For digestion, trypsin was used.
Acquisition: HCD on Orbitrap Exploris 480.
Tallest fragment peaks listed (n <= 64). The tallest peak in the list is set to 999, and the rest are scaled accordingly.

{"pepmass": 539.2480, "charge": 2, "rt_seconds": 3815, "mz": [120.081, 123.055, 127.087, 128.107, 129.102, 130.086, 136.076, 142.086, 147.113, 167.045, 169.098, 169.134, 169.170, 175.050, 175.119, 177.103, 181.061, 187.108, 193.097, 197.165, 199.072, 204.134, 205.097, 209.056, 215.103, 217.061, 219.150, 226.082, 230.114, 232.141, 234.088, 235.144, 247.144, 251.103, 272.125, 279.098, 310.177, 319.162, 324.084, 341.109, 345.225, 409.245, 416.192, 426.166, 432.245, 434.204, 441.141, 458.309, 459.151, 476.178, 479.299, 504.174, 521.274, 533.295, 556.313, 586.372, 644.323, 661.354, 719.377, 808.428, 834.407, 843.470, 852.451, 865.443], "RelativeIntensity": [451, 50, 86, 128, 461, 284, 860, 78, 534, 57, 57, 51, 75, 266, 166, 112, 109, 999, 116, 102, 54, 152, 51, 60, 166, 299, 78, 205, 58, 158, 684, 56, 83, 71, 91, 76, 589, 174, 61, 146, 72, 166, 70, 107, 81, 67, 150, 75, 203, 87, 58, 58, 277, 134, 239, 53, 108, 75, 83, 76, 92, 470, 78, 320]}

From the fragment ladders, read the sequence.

A precursor at m/z 539.2480 with charge 2+ means a neutral mass of 1076.481 Da.

y series, C-terminal residue first, counted from water plus a proton (19.018):
y1 147.113: +128.095 = K
y2 310.177: +163.064 = Y
y3 409.245: +99.068 = V
y4 556.313: +147.068 = F
y5 719.377: +163.064 = Y
y6 834.407: +115.030 = D
What remains between the final y ion and the whole peptide (MH+)? 243.08 = tentatively D + Q, or E + N, or G + W, order unknown

Putting the steps together: [gap 243.08]DYFVYK. This is not a full sequence.

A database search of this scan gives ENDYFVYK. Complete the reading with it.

EN accounts for the 243.08 gap (calc. 243.086).
Total: 1076.481 Da calculated, 1076.481 Da from the precursor.

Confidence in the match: very high
Fragment annotation:
136.076  immonium Y
310.177  y2
147.113  y1
129.102  y1-H2O
120.081  immonium F
130.086  y1-NH3
556.313  y4
226.082  b2-H2O
409.245  y3
341.109  b3-H2O
426.166  int DYF
834.407  y6
719.377  y5
504.174  b4-H2O